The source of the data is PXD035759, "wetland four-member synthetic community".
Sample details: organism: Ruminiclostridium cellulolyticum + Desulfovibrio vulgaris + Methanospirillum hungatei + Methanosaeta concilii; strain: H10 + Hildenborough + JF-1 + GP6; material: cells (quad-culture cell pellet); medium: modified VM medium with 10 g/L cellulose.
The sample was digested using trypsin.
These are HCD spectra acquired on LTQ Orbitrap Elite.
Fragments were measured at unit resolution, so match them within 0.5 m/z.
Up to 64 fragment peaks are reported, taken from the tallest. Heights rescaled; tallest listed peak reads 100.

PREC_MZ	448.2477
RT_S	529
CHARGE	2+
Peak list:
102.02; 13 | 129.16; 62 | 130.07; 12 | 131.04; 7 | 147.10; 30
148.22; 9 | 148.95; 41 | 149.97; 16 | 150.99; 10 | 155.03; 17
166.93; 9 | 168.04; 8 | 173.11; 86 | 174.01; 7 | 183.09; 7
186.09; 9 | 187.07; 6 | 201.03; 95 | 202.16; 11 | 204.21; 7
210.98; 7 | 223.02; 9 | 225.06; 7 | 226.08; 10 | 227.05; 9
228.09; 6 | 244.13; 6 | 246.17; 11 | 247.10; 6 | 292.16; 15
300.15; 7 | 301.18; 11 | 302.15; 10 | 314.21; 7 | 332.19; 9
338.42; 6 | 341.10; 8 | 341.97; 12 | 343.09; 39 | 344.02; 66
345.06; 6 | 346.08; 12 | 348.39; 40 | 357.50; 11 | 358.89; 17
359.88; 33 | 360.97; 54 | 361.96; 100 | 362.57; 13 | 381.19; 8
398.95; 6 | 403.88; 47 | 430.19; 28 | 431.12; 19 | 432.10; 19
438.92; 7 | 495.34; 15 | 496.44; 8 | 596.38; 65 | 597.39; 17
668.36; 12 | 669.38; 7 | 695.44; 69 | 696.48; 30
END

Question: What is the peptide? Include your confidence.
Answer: AEVTYKGK [99%]

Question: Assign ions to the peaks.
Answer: y1 147.10; y2 204.21; y3 332.19; y4 495.34; y5 596.38; y6 695.44; y6^2 348.39; b2 201.03; b3 300.15; y1-H2O 129.16; y2-H2O 186.09; y3-H2O 314.21; b2-H2O 183.09; a2 173.11; y5 13C 597.39; y6 13C 696.48

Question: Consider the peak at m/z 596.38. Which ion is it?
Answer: The peak at m/z 596.38 is assigned to y5, which represents the last 5 residues (TYKGK), charge 1+.

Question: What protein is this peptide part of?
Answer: Sulfite reductase, dissimilatory-type subunit gamma (dsvC, P45573, Nitratidesulfovibrio vulgaris), residues 2 to 9.

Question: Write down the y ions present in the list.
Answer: y1, y2, y3, y4, y5 and y6.

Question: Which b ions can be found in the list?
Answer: b2 and b3.